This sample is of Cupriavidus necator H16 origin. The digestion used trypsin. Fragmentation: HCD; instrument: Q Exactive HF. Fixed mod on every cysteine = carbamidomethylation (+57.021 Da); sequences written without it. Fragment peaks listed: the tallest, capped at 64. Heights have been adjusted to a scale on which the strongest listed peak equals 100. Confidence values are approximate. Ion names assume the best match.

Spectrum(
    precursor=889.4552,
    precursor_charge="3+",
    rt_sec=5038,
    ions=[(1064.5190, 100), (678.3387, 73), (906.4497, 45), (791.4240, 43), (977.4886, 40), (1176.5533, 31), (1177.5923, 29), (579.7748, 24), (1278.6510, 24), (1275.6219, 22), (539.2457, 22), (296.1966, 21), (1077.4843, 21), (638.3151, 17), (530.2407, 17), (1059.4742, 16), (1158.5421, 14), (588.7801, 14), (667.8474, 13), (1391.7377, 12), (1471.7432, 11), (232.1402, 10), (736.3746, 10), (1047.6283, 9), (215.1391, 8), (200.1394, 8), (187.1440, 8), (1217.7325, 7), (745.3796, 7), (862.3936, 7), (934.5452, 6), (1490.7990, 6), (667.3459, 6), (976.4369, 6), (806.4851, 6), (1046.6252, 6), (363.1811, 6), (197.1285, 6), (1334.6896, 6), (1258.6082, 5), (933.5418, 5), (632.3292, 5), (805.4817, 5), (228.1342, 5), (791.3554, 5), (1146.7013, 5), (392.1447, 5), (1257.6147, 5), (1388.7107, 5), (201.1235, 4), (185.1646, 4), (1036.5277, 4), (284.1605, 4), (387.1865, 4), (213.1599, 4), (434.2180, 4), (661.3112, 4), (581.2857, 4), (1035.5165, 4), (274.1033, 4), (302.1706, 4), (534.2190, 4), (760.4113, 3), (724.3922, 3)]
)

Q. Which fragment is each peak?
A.
185.1646  int VL-CO
187.1440  int LT-CO
197.1285  int LT-H2O
201.1235  int TV
213.1599  int VL
215.1391  int LT
232.1402  y2
274.1033  int SAD
284.1605  int TIS-H2O
302.1706  int TIS
363.1811  y3
387.1865  int ISAD
392.1447  b3
434.2180  y4
534.2190  b5
581.2857  y5
661.3112  y6-NH3
678.3387  y6
791.3554  b8
791.4240  y7
862.3936  b9
906.4497  y8
976.4369  b10
977.4886  y9
1059.4742  b11-H2O
1064.5190  y10
1077.4843  b11
1158.5421  b12-H2O
1176.5533  b12
1177.5923  y11
1257.6147  b13-H2O
1258.6082  b13-H2O+i
1275.6219  b13
1278.6510  y12
1388.7107  b14
1391.7377  y13
1471.7432  b15-H2O
1490.7990  y14

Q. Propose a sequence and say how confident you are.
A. FN(+0.98)EAASGLANTVVLTISADLPFAMGR, probability 95%

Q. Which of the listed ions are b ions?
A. b3, b5, b8, b9, b10, b11, b12, b13 and b14.

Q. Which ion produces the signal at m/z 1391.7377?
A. It is y13 at m/z 1391.7377: the last 13 residues (LTISADLPFAMGR), charge 1+.